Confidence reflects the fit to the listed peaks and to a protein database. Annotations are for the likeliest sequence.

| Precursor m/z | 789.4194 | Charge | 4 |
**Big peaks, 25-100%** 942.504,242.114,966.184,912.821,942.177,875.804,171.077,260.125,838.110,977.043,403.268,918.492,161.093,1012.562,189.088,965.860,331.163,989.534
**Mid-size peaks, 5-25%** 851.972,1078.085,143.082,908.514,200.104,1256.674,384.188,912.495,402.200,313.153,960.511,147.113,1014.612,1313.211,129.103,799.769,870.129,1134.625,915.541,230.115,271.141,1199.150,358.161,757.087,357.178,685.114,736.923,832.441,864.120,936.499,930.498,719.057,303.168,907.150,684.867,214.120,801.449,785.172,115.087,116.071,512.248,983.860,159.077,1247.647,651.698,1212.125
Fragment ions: 147.113 -> y1, 403.268 -> y4, 915.541 -> y9, 1014.612 -> y10, 736.923 -> y14++, 801.449 -> y15++, 851.972 -> y16++, 908.514 -> y17++, 977.043 -> y18++, 651.698 -> y18+++, 1012.562 -> y19++, 1078.085 -> y20++, 719.057 -> y20+++, 1134.625 -> y21++, 1199.150 -> y22++, 799.769 -> y22+++, 838.110 -> y23+++, 1313.211 -> y24++, 875.804 -> y24+++, 918.492 -> y25+++, 942.177 -> y26+++, 989.534 -> y28+++, 189.088 -> b2, 260.125 -> b3, 331.163 -> b4, 402.200 -> b5, 129.103 -> y1-H2O, 1247.647 -> y23-H2O++, 171.077 -> b2-H2O, 242.114 -> b3-H2O, 313.153 -> b4-H2O, 384.188 -> b5-H2O, 512.248 -> b6-H2O, 161.093 -> a2, 303.168 -> a4, 115.087 -> internal AA-CO, 143.082 -> internal AA, 159.077 -> internal SA, 200.104 -> internal AQ, 214.120 -> internal AAA, 230.115 -> internal SAA, 271.141 -> internal AAQ, 357.178 -> internal QLD, 358.161 -> internal LDE, 942.504 -> y26+++ M+1
Candidate: TSAAAQLDELMAHLTEMQAKVAVRADAGKK
Probability correct: 0.99
PTMs: none
Calculated mass: 3153.6275 Da
Explained intensity: 77%
Source protein: Leupaxin (LPXN, O60711)
Residues: 87-116
Organism: Homo sapiens
Residues the ladder does not order: T1-S2, M17-K20, A22-D26, A27-K29

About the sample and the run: Species of origin: Homo sapiens. Proteolysis: trypsin. Fragmentation | HCD.